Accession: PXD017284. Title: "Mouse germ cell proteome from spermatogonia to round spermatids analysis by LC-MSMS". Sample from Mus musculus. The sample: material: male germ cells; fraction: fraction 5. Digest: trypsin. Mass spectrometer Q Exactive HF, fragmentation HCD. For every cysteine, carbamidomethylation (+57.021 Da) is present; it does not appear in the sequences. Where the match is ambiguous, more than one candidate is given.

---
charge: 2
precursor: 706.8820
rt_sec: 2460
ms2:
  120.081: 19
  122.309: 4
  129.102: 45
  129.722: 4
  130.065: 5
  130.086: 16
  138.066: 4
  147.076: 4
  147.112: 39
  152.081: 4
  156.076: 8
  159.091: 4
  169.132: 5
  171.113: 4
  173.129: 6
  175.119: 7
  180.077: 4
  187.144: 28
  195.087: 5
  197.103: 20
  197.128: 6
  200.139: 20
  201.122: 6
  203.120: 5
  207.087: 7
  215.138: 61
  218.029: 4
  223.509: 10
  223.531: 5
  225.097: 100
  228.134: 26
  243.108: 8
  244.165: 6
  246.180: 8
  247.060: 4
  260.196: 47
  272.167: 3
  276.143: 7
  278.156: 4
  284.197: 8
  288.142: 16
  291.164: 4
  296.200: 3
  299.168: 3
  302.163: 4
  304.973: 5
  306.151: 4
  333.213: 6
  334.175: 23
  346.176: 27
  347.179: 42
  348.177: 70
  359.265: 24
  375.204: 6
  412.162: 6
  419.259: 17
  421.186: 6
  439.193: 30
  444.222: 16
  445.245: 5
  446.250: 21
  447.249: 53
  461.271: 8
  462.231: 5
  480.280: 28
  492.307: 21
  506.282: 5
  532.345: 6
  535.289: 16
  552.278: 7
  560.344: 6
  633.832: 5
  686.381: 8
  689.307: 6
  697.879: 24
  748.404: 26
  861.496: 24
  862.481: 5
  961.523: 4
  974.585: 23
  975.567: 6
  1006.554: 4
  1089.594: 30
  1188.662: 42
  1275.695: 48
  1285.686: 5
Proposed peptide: HSVDLIGRPFGSK (prob. 99%)
Mods: none | Monoisotopic mass: 1411.7572 Da | Matched intensity: 41% | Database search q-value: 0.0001 | Protein: tRNA (adenine(58)-N(1))-methyltransferase catalytic subunit TRMT61A (Trmt61a, Q80XC2) | Observed mass: 1411.749 Da
Peak identities: [(120.08, "immonium F"), (129.10, "y1-H2O"), (130.09, "y1-NH3"), (147.11, "y1"), (197.10, "a2"), (207.09, "b2-H2O"), (225.10, "b2"), (284.20, "internal-LIG"), (291.16, "y3"), (306.15, "b3-H2O"), (421.19, "b4-H2O"), (439.19, "b4"), (535.29, "y5"), (552.28, "b5"), (633.83, "b12^2"), (697.88, "precursor-H2O^2"), (748.40, "y7"), (861.50, "y8"), (974.59, "y9"), (1089.59, "y10"), (1188.66, "y11"), (1275.70, "y12")]